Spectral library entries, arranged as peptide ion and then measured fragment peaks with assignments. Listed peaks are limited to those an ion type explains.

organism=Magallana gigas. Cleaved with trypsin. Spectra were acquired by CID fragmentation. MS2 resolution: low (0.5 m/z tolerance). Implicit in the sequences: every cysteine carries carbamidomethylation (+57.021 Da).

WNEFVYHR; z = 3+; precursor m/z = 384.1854
120.1	63 = immonium F
175.1	49 = y1
238.3	154 = y3++
301.2	43 = b2
312.3	127 = y2
361.4	331 = y5++
416.9	499 = y6-H2O++
425.9	416 = y6++
475.3	450 = y3
476.3	113 = y3 iso1
482.9	999 = y7++
560.2	163 = b4-NH3
561.2	58 = b4-NH3 iso1
574.3	78 = y4
577.2	66 = b4
Match probability: 0.99

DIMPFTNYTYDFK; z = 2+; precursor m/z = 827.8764
294.3	30 = y2
360.2	30 = b3
572.3	26 = y4
573.3	13 = y4 iso1
639.5	110 = y10-H2O++
648.5	999 = y10++
673.4	34 = y5
674.4	15 = y5 iso1
705.4	35 = b6
706.4	13 = b6 iso1
714.1	599 = y11++
950.4	47 = y7
951.5	26 = y7 iso1
1051.5	62 = y8
1052.5	25 = y8 iso1
1198.7	25 = y9
1199.6	12 = y9 iso1
1295.6	418 = y10
1296.6	337 = y10 iso1
1361.6	22 = b11
1362.6	16 = b11 iso1
1426.7	24 = y11
1427.6	15 = y11 iso1
Match probability: 0.99

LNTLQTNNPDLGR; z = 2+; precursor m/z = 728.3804
232.2	66 = y2
311.2	110 = b3-H2O
329.3	124 = b3
345.3	143 = y3
424.3	96 = b4-H2O
442.3	85 = b4
443.4	28 = b4 iso1
460.4	28 = y4
552.3	99 = b5-H2O
557.3	760 = y5
558.3	186 = y5 iso1
570.4	159 = b5
571.3	35 = b5 iso1
606.1	280 = y11-H2O++
614.8	291 = y11++
671.4	423 = y6
672.5	112 = y6 iso1
719.3	999 = precursor-H2O++
785.4	368 = y7
786.4	110 = y7 iso1
881.4	99 = b8-H2O
882.5	181 = b8-NH3
883.5	60 = b8-NH3 iso1
886.5	721 = y8
887.4	229 = y8 iso1
899.5	190 = b8
900.5	80 = b8 iso1
979.5	30 = b9-NH3
996.5	112 = b9
1014.5	583 = y9
1015.5	262 = y9 iso1
1094.5	37 = b10-NH3
1111.6	96 = b10
1112.6	43 = b10 iso1
1127.6	130 = y10
1128.7	64 = y10 iso1
1207.6	88 = b11-NH3
1208.6	36 = b11-NH3 iso1
1211.7	35 = y11-NH3
1224.6	71 = b11
1228.7	105 = y11
1229.7	29 = y11 iso1
Match probability: 0.99

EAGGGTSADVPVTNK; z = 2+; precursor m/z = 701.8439
261.3	22 = y2
362.3	89 = y3
363.3	17 = y3 iso1
455.2	120 = b6-H2O
473.3	20 = b6
540.3	31 = y5-H2O
541.3	33 = y5-NH3
542.2	62 = b7-H2O
558.3	999 = y5
559.3	206 = y5 iso1
601.9	92 = y13++
613.3	62 = b8-H2O
614.3	14 = b8-H2O iso1
631.3	24 = b8
657.4	163 = y6
693.0	221 = precursor-H2O++
728.3	102 = b9-H2O
729.3	37 = b9-H2O iso1
746.4	45 = b9
747.4	16 = b9 iso1
772.5	188 = y7
773.4	53 = y7 iso1
827.4	303 = b10-H2O
828.3	92 = b10-H2O iso1
843.5	156 = y8
844.5	54 = y8 iso1
845.4	206 = b10
846.3	83 = b10 iso1
930.5	190 = y9
931.5	80 = y9 iso1
1023.4	27 = b12-H2O
1024.5	17 = b12-H2O iso1
1031.5	39 = y10
1032.5	18 = y10 iso1
1041.5	46 = b12
1042.5	25 = b12 iso1
Match probability: 0.99

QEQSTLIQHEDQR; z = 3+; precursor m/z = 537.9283
303.3	315 = y2
369.2	90 = b3-NH3
452.4	85 = y11+++
463.2	137 = y7++
473.2	35 = b4
531.9	120 = precursor-H2O+++
570.4	128 = y9++
614.0	300 = y10++
646.5	999 = b11-H2O++
655.4	148 = b11++
678.0	124 = y11++
684.4	66 = y5
Match probability: 0.99